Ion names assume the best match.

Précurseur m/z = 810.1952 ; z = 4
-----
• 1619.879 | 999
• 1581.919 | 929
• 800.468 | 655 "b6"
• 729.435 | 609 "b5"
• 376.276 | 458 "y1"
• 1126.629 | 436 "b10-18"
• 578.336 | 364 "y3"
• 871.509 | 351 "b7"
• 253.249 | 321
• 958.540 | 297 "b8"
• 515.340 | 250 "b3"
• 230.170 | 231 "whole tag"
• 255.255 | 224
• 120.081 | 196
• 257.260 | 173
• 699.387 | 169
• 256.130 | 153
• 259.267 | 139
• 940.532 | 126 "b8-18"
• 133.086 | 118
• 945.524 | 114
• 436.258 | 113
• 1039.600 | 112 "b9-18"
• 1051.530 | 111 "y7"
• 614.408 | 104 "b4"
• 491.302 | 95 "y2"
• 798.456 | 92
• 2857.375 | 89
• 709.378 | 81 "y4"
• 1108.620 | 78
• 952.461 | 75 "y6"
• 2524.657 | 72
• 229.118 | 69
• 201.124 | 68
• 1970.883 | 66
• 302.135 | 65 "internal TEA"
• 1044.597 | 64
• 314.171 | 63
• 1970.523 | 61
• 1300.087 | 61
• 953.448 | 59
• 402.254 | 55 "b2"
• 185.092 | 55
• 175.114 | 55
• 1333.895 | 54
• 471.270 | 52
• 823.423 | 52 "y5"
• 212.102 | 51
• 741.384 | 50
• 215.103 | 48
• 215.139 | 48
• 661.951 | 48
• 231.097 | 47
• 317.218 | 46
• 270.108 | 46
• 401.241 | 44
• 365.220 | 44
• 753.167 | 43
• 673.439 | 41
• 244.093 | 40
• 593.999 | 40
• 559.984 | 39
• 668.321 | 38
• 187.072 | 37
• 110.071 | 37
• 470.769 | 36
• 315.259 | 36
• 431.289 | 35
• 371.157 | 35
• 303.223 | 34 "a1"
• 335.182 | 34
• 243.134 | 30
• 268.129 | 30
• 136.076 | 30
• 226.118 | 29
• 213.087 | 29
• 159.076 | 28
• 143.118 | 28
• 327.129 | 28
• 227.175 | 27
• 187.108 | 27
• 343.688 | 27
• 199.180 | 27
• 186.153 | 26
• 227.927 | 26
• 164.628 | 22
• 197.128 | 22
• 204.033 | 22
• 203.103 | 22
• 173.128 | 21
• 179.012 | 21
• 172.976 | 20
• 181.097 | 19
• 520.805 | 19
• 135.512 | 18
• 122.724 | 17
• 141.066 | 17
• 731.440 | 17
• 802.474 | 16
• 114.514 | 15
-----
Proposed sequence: [+229.1629]-TALVDAASVSLLLTTTEASIVENMSDK[+229.1629], 0.99
Modifications: a TMT 6/10/11-plex tag on the N-terminus and a TMT 6/10/11-plex tag on K27
Molecular formula: C134[13C]8H243N31[15N]2O49S
Calculated mass: 3236.7467 Da
Intensity explained: 42%
Bond coverage: 14 of 26
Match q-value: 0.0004
Precursor neutral mass: 3236.752 Da
Order not shown by the fragments: T1-A2, V9-I20

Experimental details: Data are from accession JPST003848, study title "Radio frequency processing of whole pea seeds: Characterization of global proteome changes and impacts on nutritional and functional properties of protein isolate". Source species: Lathyrus oleraceus subsp. oleraceus. Sample details: material: seed protein isolate. For digestion, trypsin was used. Source instrument: Q Exactive.